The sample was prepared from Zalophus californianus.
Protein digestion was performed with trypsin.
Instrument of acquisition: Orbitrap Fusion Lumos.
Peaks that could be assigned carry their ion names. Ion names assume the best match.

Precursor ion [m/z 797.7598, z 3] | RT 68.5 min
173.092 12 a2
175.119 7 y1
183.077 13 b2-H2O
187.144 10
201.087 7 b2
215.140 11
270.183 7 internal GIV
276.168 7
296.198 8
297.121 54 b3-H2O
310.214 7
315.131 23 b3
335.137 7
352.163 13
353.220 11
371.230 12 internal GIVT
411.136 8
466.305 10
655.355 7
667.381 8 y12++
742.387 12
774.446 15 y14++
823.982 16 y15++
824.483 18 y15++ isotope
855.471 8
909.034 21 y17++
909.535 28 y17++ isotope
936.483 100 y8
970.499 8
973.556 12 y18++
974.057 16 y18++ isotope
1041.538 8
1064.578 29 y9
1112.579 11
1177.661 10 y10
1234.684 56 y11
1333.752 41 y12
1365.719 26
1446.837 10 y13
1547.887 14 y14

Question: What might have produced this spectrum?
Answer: EANMEGIVTIVGLKPETTYAVR
Certainty: high, 99%
Another precursor seems to contribute: LTLYDIAHTPGVAADLSHIETR, charge 3, m/z 798.42; its peaks: b2 215.140, y2 276.168, y5 655.355, y6 742.387, y7 855.471, y8 970.499, y9 1041.538, y10 1112.579, y13 1365.719